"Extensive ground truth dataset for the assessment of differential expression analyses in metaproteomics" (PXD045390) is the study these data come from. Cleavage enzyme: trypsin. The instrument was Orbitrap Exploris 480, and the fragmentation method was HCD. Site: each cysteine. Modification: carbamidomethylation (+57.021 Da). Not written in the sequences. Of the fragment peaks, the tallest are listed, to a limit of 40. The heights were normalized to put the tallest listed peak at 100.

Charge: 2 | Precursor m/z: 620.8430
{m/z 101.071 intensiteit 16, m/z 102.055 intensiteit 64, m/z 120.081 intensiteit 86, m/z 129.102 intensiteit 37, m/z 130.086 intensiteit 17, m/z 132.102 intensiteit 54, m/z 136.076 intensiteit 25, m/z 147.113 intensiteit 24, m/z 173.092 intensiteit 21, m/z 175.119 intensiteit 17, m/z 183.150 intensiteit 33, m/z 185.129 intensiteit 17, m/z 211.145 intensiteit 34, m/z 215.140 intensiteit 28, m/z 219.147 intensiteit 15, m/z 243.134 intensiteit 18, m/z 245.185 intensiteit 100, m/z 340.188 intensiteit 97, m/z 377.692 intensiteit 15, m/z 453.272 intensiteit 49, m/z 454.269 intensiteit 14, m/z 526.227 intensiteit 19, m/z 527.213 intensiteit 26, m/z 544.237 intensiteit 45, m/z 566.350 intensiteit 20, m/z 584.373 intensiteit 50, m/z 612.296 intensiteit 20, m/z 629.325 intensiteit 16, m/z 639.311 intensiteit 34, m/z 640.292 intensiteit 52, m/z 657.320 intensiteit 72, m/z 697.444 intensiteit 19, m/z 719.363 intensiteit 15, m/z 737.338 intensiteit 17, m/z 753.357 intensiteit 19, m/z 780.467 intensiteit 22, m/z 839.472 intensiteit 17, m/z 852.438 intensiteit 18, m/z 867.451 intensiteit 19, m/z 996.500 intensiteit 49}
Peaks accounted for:
| m/z | ion |
|---|---|
| 102.055 | immonium E |
| 132.102 | y1 |
| 173.092 | b2 |
| 183.150 | internal LP-CO |
| 185.129 | internal AL |
| 211.145 | internal LP |
| 215.140 | internal LE-CO |
| 243.134 | internal LE |
| 245.185 | y2 |
| 340.188 | internal PLE |
| 453.272 | internal LPLE |
| 526.227 | b6-H2O |
| 527.213 | b6-NH3 |
| 544.237 | b6 |
| 566.350 | y5-H2O |
| 584.373 | y5 |
| 629.325 | a7 |
| 639.311 | b7-H2O |
| 640.292 | b7-NH3 |
| 657.320 | b7 |
| 697.444 | y6 |
| 737.338 | b8-NH3 |
| 867.451 | b9 |
| 996.500 | b10 |
Sequences that fit:
1. TANEGALPLELI, probability 0.50
2. TANEGALPLELL, probability 0.50
These differ only by I and L, which have the same mass.
Measured neutral mass: 1239.671 Da